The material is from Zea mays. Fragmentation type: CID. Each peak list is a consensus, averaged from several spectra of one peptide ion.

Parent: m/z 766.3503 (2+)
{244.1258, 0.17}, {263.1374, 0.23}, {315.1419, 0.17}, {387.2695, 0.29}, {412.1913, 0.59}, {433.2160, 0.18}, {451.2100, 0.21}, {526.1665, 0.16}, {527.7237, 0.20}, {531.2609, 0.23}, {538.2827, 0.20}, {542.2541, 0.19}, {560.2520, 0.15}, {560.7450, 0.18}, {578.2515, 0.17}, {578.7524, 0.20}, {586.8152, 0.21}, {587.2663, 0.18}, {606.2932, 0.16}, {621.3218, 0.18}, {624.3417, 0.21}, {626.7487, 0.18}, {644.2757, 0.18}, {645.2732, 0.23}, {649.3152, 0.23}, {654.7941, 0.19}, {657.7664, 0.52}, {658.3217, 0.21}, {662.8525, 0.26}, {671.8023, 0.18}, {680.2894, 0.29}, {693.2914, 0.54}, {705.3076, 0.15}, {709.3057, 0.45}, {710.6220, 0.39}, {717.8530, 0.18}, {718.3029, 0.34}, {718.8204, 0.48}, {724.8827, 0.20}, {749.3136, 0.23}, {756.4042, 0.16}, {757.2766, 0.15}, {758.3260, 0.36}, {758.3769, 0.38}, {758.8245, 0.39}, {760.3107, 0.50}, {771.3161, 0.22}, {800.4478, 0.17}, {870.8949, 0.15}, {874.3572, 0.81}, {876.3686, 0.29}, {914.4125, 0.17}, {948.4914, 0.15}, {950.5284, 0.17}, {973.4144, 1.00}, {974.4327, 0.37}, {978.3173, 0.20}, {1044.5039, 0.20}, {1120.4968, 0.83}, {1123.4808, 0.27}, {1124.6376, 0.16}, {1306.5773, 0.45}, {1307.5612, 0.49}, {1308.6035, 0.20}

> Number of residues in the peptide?
Peptide length = 12 residues.

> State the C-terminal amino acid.
The residue is lysine (K).

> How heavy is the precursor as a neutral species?
It comes to 1530.686 Da, via (m/z − 1.00728) × 2.

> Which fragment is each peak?
y6 760.3107
y7 874.3572
y8 973.4144
y9 1120.4968
y9++ 560.7450
y10 1306.5773
b3 412.1913
b5 658.3217
b10++ 657.7664
b11++ 693.2914
y10-NH3++ 645.2732
y11-NH3++ 709.3057
int. WFV 433.2160
int. NC(cam)NH 526.1665
y8 iso1 974.4327
y10 iso1 1307.5612

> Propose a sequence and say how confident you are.
1. PQWFVNC(cam)NHMAK, 0.99

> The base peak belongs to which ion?
m/z 973.4144, ion y8, the last 8 residues (VNCNHMAK), charge 1+.

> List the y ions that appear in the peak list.
y6, y7, y8, y9 and y10.

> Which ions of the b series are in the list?
b3, b5, b10 and b11.

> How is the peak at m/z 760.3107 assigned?
The ion observed at m/z 760.3107 is y6. It represents the last 6 residues (CNHMAK), charge 1+.